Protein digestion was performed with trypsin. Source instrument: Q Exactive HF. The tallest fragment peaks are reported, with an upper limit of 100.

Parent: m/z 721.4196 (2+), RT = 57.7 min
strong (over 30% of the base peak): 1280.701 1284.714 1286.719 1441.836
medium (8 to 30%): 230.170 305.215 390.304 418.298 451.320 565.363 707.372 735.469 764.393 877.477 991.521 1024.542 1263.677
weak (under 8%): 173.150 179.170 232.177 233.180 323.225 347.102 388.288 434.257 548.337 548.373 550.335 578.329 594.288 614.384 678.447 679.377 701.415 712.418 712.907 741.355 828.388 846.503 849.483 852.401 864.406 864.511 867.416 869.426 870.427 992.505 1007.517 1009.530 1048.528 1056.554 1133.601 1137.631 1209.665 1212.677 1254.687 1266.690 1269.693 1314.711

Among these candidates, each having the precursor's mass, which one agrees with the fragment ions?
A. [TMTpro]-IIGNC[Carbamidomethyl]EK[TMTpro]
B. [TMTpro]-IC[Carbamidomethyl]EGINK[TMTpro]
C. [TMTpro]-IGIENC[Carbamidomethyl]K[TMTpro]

Option: B; peptide: [TMTpro]-IC[Carbamidomethyl]EGINK[TMTpro].

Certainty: almost certain
Fragment ions: 451.320 -> y(1); 565.363 -> y(2); 678.447 -> y(3); 735.469 -> y(4); 864.511 -> y(5); 1024.542 -> y(6); 418.298 -> b(1); 578.329 -> b(2); 707.372 -> b(3); 764.393 -> b(4); 877.477 -> b(5); 991.521 -> b(6); 548.337 -> y(2)-NH3; 846.503 -> y(5)-H2O; 1007.517 -> y(6)-NH3; 390.304 -> a(1); 550.335 -> a(2); 679.377 -> a(3); 849.483 -> a(5); 712.418 -> prec-H2O^2+; 712.907 -> prec-NH3^2+; 1441.836 -> prec; 347.102 -> int. C[Carbamidomethyl]EG; 305.215 -> cleaved tag